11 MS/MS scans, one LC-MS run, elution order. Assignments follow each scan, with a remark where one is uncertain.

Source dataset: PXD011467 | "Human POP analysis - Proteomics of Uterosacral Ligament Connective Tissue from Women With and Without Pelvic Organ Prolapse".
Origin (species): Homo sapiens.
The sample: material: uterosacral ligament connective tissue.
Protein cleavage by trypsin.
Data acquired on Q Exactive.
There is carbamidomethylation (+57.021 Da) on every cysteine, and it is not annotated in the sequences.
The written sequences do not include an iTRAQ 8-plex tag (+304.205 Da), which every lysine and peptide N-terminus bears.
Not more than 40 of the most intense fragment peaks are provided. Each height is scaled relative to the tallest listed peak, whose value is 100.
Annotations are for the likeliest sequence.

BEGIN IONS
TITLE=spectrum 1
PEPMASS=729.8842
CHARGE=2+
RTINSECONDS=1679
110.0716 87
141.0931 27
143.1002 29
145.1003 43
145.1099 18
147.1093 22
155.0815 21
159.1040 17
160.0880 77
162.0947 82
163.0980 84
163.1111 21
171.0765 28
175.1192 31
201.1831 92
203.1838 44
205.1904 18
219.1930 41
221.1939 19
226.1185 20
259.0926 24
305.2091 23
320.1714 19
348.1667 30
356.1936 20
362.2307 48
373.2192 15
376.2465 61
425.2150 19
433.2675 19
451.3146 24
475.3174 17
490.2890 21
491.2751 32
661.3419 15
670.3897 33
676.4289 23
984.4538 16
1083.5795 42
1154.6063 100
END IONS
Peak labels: y1 +R = 175.1192, y10 = 984.4538, b1 +G = 362.2307, b2 +L = 475.3174, y4-17 = 425.2150
Peptide call: GLAGPP(+15.99)GM(+15.99)P(+15.99)GPR (doubtful, 25%); alternatively GLAGP(+15.99)P(+15.99)GMP(+15.99)GPR (doubtful, 10%)

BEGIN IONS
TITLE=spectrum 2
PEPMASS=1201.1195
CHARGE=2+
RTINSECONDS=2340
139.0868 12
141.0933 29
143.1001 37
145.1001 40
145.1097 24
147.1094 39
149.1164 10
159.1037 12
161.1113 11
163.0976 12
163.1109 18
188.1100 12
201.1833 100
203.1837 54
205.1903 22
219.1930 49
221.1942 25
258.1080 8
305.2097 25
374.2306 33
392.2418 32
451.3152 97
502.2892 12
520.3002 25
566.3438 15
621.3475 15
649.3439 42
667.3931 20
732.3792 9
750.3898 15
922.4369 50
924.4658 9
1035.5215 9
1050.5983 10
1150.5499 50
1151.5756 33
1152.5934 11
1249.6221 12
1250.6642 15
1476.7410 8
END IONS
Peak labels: y1 +K = 451.3152, y2 +D = 566.3438, y3 +T = 667.3931, b1 +S = 392.2418, b2 +Q = 520.3002, b3 +E = 649.3439, b4 +T = 750.3898, b6 +GD = 922.4369, b7 +L = 1035.5215, b8 +D = 1150.5499, b9 +V = 1249.6221, b12 +GGL = 1476.7410, b2-18 = 502.2892, b4-18 = 732.3792, a3 = 621.3475, whole tag = 305.2097
Peptide call: SQETGDLDVGGLQETDK at M+1 (confident, 98%)
Molecular formula: C86[13C]14H166N26[15N]2O39 | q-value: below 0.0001 | Species: Homo sapiens

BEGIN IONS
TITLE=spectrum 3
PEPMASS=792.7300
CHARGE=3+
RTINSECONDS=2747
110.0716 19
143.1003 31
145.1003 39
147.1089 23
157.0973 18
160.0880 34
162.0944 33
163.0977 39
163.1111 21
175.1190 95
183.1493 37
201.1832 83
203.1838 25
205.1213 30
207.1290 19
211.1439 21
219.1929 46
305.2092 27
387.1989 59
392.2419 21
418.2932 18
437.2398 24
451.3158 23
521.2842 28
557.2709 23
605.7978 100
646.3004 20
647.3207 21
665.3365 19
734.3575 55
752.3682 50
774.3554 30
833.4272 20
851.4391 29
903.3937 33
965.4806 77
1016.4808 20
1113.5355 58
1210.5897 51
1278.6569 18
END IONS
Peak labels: y1 +R = 175.1190, y3 +PD = 387.1989, y5 +CV = 646.3004, y6 +Q = 774.3554, y7 +E = 903.3937, y8 +L = 1016.4808, y9 +P = 1113.5355, y9^2 = 557.2709, y10 +P = 1210.5897, y10^2 = 605.7978, b1 +S = 392.2419, b2 +E = 521.2842, b4 +GS = 665.3365, b5 +S = 752.3682, b6 +V = 851.4391, b7 +N = 965.4806, b4-18 = 647.3207, b5-18 = 734.3575, b6-18 = 833.4272, PL-28 internal = 183.1493, PL internal = 211.1439, PPLE internal = 437.2398
Peptide call: SEGSSVNLSPPLEQCVPDR at M+1 (confident, 99%)
Molecular formula: C92[13C]7H163N28[15N]O36S | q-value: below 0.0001 | Species: Homo sapiens

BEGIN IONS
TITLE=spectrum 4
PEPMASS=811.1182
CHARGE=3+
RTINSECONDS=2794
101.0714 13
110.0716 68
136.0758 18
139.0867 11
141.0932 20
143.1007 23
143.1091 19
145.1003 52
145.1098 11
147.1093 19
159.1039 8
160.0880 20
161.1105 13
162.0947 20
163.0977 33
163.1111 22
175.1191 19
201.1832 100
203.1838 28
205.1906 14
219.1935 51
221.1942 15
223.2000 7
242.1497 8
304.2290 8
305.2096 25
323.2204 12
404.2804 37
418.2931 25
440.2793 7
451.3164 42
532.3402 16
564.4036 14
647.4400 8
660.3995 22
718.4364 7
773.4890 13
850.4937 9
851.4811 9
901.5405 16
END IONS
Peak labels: y1 +K = 451.3164, y2 +L = 564.4036, y5 +GDN = 850.4937, b1 +V = 404.2804, b2 +Q = 532.3402, b3 +Q = 660.3995, b4 +L = 773.4890, b5 +Q = 901.5405, imm(Q) = 101.0714, imm(H) = 110.0716
Peptide call: VQQLQISVDQ(+0.98)HGDNLK (doubtful, 35%); alternatively VQQLQISVDQHGDNLK at M+1 (doubtful, 30%); alternatively VQQLQISVDQHGDN(+0.98)LK (doubtful, 25%)
Species: Homo sapiens

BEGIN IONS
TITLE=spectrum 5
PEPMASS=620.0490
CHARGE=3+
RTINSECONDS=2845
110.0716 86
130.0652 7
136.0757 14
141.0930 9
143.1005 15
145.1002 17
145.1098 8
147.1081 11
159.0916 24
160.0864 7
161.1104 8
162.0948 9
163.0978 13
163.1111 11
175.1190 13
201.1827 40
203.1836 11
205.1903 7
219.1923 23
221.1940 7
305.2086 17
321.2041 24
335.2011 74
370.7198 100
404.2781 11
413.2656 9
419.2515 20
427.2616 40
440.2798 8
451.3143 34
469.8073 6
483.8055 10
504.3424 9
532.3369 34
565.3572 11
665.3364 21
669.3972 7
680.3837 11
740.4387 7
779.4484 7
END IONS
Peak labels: y1 +K = 451.3143, y2 +N = 565.3572, y3 +N(+0.98) = 680.3837, y4 +V = 779.4484, b1 +N = 419.2515, b2 +L = 532.3369, b3 +H = 669.3972, b3^2 = 335.2011, b4 +A = 740.4387, b4^2 = 370.7198, b5^2 +L = 427.2616, b6^2 +I = 483.8055, a2 = 504.3424, imm(H) = 110.0716, whole tag = 305.2086
Peptide call: NLHALILVN(+0.98)NK (fairly confident, 95%); alternatively NLHALILVNN(+0.98)K (doubtful, 5%)
Molecular formula: C70[13C]14H144N22[15N]2O22 | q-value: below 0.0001 | Species: Homo sapiens

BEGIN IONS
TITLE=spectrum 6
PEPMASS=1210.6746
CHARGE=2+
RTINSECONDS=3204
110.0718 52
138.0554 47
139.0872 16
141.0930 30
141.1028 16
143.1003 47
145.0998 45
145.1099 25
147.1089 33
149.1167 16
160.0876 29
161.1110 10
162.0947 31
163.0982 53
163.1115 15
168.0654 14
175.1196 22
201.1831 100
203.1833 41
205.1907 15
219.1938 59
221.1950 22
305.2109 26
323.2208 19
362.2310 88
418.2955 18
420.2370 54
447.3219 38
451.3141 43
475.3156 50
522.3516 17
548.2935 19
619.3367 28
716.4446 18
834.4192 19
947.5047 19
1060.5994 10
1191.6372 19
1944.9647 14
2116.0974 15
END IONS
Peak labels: y1 +K = 451.3141, y2 +A = 522.3516, b1 +D = 420.2370, b2 +Q = 548.2935, b3 +A = 619.3367, b5 +SQ = 834.4192, b6 +L = 947.5047, b7 +L = 1060.5994, imm(H) = 110.0718, whole tag = 305.2109
Peptide call: DQASQLLAGTEATLGHAK at M+1 (confident, 99%)
Molecular formula: C90[13C]14H175N29[15N]2O34 | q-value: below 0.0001 | Species: Homo sapiens

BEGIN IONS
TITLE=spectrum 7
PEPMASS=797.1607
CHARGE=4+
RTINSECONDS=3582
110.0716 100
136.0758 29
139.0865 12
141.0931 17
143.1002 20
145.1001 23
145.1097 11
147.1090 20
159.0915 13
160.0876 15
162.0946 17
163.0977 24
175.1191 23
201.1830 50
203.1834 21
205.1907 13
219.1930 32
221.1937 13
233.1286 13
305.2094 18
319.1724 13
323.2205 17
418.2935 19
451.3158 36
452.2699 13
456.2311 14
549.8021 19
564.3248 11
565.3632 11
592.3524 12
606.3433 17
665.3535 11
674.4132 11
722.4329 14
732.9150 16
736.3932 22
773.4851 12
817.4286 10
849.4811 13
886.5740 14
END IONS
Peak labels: y1 +R = 175.1191, y3 +SG = 319.1724, y3^2 = 160.0876, y4 +H = 456.2311, y7 +FTL = 817.4286, b2 +FL = 565.3632, b7^2 = 549.8021, b8^2 +L = 606.3433, b11-18^2 = 732.9150, imm(H) = 110.0716, whole tag = 305.2094
Peptide call: FLTHTHGLLGTLNNDPTDDFTLHSGR at M+2 (leaning, 80%)

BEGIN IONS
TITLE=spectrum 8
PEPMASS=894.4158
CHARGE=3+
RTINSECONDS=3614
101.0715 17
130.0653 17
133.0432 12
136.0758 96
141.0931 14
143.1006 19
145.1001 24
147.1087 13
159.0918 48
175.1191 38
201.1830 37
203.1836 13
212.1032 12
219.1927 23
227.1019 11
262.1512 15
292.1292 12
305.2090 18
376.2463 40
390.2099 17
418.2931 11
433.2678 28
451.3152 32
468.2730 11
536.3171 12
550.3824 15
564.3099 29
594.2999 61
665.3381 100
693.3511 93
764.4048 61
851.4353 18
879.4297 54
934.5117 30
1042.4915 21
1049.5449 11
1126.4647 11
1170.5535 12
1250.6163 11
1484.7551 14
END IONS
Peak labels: y1 +R = 175.1191, y2 +S = 262.1512, y3 +Q = 390.2099, y5 +GF = 594.2999, y6 +A = 665.3381, y7 +V = 764.4048, y9 +GL = 934.5117, y10 +N(+0.98) = 1049.5449, y12 +SN = 1250.6163, b1 +A = 376.2463, b2 +G = 433.2678, b3 +M = 564.3099, b4 +E = 693.3511, b5 +W = 879.4297, b6 +Y = 1042.4915, b7 +Q = 1170.5535, a3 = 536.3171, a5 = 851.4353, YQ internal = 292.1292, imm(Q) = 101.0715, imm(C(cam)) = 133.0432, imm(Y) = 136.0758, imm(W) = 159.0918
Peptide call: AGMEWYQTCSNN(+0.98)GLVAGFQSR (confident, 98%)
Molecular formula: C108[13C]7H173N32[15N]O37S2 | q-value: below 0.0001 | Species: Homo sapiens

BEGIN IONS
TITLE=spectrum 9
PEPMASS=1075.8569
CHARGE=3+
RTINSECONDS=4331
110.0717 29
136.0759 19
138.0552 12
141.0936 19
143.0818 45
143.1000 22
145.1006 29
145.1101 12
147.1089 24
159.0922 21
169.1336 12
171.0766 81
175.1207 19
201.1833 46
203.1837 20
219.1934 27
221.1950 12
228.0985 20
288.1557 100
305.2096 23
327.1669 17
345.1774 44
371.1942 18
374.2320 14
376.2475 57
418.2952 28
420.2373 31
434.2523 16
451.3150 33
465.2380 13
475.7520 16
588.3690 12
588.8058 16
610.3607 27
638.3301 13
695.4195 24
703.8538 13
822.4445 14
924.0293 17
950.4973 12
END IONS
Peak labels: y3 +P(+15.99)GV = 288.1557, y4 +G = 345.1774, b1 +A = 376.2475, b3 +PH = 610.3607, b5 +PD = 822.4445, b6 +Q = 950.4973, b6^2 = 475.7520, b8^2 +PE = 588.8058, y4-18 = 327.1669, b10-18^2 = 703.8538, GP(+15.99)G internal = 228.0985, imm(H) = 110.0717, imm(W) = 159.0922
Peptide call: APHPDQPEFTPVQDELEAM(+15.99)ELWGP(+15.99)GV (doubtful, 20%); alternatively APHPDQPEFTP(+15.99)VQDELEAMELWGP(+15.99)GV (doubtful, 10%)

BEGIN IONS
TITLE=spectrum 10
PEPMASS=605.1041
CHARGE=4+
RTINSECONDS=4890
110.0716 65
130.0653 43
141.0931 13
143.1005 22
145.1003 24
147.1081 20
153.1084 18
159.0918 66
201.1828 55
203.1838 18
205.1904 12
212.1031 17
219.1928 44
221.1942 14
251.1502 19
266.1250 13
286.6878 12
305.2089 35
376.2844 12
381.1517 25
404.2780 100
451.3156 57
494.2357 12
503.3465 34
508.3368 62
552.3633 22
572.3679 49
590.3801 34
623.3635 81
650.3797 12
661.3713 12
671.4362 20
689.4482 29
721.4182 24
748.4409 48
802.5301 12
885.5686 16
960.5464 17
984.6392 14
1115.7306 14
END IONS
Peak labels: y1 +K = 451.3156, y2 +G = 508.3368, y3 +N(+0.98) = 623.3635, b1 +V = 404.2780, b2 +V = 503.3465, b3 +S = 590.3801, b4 +V = 689.4482, b5 +L = 802.5301, b8 +TVL = 1115.7306, b11^2 +HQD = 748.4409, b3-18 = 572.3679, b4-18 = 671.4362, b6-18 = 885.5686, b7-18 = 984.6392, a1 = 376.2844, LH internal = 251.1502, HQ internal = 266.1250, HQD internal = 381.1517, LHQD internal = 494.2357, imm(H) = 110.0716, imm(W) = 159.0918, whole tag = 305.2089
Peptide call: VVSVLTVLHQDWLN(+0.98)GK (confident, 99%)
Molecular formula: C97[13C]14H181N27[15N]2O30 | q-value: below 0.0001

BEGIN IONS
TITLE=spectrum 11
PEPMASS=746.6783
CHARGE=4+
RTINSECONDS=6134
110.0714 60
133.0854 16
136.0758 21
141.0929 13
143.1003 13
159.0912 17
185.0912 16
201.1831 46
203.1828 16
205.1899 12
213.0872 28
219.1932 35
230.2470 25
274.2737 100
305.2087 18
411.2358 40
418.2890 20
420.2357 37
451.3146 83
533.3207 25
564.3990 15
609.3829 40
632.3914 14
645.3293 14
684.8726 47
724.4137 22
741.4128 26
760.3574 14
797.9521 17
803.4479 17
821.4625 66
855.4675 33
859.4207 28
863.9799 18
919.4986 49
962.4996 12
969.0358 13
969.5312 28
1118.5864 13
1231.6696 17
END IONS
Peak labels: y1 +K = 451.3146, y3 +SA = 609.3829, y4 +D = 724.4137, y5 +P = 821.4625, y5^2 = 411.2358, b1 +D = 420.2357, b2 +I = 533.3207, b3 +V = 632.3914, b6 +TNN(+0.98) = 962.4996, b8 +GV = 1118.5864, b9 +I = 1231.6696, b10^2 +H = 684.8726, b11^2 +L = 741.4128, b12^2 +I = 797.9521, b13^2 +D = 855.4675, b14^2 +Q = 919.4986, b15^2 +V = 969.0358, y5-18 = 803.4479, PD-28 internal = 185.0912, PD internal = 213.0872, imm(H) = 110.0714, whole tag = 305.2087, b15^2+i = 969.5312
Peptide call: DIVTNN(+0.98)GVIHLIDQVLIPDSAK (fairly confident, 85%); alternatively DIVTN(+0.98)NGVIHLIDQVLIPDSAK (doubtful, 10%)
Molecular formula: C119[13C]14H223N33[15N]2O41 | Species: Homo sapiens